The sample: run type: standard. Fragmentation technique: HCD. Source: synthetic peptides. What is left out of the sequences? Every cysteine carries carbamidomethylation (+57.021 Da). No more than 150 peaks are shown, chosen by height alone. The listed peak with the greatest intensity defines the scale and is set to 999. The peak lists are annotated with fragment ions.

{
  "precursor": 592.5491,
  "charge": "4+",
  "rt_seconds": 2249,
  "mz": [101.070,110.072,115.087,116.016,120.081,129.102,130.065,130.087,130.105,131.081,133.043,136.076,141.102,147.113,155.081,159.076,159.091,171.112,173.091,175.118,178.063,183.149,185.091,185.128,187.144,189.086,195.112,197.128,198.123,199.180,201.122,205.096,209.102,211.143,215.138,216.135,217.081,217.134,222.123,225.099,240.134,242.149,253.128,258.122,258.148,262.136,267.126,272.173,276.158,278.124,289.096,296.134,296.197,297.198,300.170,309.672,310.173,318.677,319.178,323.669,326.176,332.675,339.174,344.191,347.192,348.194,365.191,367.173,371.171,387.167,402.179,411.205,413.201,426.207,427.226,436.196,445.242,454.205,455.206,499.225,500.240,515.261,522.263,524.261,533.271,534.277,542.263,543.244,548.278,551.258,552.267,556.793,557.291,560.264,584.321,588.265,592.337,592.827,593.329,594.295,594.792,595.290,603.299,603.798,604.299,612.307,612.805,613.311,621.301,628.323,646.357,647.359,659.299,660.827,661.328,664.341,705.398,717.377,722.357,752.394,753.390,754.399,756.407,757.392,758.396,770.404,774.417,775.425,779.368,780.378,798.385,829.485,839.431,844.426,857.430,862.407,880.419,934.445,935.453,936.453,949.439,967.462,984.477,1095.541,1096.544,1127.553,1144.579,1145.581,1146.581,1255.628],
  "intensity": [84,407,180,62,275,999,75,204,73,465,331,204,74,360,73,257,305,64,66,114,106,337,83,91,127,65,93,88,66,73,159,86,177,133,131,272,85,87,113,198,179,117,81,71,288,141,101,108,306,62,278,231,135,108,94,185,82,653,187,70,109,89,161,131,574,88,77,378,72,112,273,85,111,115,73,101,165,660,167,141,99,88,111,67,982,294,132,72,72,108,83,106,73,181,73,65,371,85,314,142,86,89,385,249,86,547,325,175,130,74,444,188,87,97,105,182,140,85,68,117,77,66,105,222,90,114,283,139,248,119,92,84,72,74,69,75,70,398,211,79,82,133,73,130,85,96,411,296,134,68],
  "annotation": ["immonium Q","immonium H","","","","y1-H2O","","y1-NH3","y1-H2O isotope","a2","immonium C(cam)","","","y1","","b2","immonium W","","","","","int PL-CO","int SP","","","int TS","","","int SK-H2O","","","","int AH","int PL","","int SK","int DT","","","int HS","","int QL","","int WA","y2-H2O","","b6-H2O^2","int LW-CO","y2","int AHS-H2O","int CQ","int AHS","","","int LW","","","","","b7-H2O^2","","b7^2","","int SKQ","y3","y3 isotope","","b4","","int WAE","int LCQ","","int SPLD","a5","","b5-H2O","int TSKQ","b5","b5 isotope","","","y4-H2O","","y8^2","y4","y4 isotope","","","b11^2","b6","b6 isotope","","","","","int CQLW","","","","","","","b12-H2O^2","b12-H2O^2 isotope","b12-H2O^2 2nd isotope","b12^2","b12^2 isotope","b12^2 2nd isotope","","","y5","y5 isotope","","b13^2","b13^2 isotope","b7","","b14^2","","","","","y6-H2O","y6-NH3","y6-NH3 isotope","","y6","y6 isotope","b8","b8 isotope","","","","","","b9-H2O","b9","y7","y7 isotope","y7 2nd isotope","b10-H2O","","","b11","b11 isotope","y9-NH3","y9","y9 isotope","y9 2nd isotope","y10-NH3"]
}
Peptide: SAAHSPLDTSKQPLCQLWAEK
ID confidence: confident, 99%
Modified residues: only the fixed ones
Formula: C103H163N29O33S
Calculated mass: 2366.1689 Da
Mass error: -0.7 ppm
Matched intensity: 68%
Precursor neutral mass: 2366.167 Da
Residues whose order the peaks leave open: S1-A2, A3-H4, S10-K11